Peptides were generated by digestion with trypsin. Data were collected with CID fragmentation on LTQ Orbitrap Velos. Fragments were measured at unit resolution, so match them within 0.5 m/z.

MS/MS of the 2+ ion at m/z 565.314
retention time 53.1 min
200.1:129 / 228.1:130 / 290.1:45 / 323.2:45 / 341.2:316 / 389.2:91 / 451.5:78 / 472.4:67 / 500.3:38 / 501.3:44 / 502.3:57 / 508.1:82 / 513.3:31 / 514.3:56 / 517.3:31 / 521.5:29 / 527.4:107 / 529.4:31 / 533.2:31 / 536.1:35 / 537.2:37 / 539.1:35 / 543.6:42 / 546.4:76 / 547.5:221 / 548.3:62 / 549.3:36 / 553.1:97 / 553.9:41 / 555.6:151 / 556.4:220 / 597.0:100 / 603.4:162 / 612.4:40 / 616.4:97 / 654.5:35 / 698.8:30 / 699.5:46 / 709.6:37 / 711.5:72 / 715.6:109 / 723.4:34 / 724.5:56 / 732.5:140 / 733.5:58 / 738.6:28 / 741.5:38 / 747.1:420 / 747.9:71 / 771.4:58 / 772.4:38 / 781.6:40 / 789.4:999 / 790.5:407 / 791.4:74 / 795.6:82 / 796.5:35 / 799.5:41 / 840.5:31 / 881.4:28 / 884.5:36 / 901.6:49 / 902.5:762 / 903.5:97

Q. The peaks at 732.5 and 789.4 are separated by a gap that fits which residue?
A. The residue mass of glycine (G) is 57.0, which matches the gap of 56.9.

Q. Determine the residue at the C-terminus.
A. Arginine, i.e. R.

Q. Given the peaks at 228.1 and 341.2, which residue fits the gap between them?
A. Between the peaks lies a gap of 113.1, matching leucine or isoleucine (L/I), for which the residue mass is 113.1.

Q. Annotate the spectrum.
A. y2 290.1 | y3 389.2 | y4 502.3 | y5 603.4 | y6 732.5 | y7 789.4 | y8 902.5 | b2 228.1 | b3 341.2 | b5 527.4 | b7 741.5 | b8 840.5 | y7-18 771.4 | y8-18 884.5 | b3-18 323.2 | b7-18 723.4 | b7-17 724.5 | a2 200.1 | prec-18^2+ 556.4 | y6 isotope 733.5 | y7 isotope 790.5 | y8 isotope 903.5

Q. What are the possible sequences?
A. NLLGETLVDR
Est. probability: 99%

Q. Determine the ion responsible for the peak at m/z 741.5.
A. Ion: b7. m/z: 741.5. Corresponds to the first 7 residues (NLLGETL), charge 1+.

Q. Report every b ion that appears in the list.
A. b2, b3, b5, b7 and b8.